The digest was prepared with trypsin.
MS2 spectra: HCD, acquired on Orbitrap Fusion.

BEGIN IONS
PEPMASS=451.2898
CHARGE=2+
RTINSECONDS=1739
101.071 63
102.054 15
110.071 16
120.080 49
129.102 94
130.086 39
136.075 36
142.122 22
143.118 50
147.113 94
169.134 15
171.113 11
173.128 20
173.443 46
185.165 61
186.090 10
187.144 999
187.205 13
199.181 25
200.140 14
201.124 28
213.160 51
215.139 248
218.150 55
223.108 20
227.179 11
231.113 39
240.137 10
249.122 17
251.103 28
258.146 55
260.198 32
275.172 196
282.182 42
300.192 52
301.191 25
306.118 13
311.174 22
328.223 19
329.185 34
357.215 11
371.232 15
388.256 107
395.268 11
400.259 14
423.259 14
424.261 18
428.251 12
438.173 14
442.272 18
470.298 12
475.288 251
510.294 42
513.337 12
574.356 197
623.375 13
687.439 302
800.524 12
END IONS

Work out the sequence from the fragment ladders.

The precursor at m/z 451.2898 with charge 2+ has a neutral mass of 900.565 Da.

y ions in order from the C-terminus, measured from water plus a proton (19.018):
y1 147.113: +128.095 = K
y2 218.150: +71.037 = A
y3 275.172: +57.022 = G
y4 388.256: +113.084 = L/I
y5 475.288: +87.032 = S
y6 574.356: +99.068 = V
y7 687.439: +113.083 = L/I
y8 800.524: +113.085 = L/I
Delta (MH+ - last y): 101.05 = T

For the b series, read from the N-terminus and start from a proton (1.007):
b2 215.139: +214.132 = a gap that could be L/I + T
b3 328.223: +113.084 = L/I

The peptide assignment is TLLVSLGAK, for which the calculated mass is 900.564 Da. The masses do not tell L from I, so that choice is not read from the ladders.

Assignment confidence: firm, 99%
Assigned peaks: 129.10 (y(1)-H2O) | 130.09 (y(1)-NH3) | 143.12 (internal LG-CO) | 147.11 (y(1)) | 171.11 (internal LG) | 185.17 (internal LV-CO) | 187.14 (a(2)) | 200.14 (y(2)-H2O) | 201.12 (y(2)-NH3) | 213.16 (internal LV) | 215.14 (b(2)) | 218.15 (y(2)) | 258.15 (y(3)-NH3) | 275.17 (y(3)) | 282.18 (internal LVS-H2O) | 300.19 (internal LVS) | 328.22 (b(3)) | 329.19 (internal SLGA) | 357.22 (internal VSLG) | 371.23 (y(4)-NH3) | 388.26 (y(4)) | 475.29 (y(5)) | 574.36 (y(6)) | 687.44 (y(7)) | 800.52 (y(8))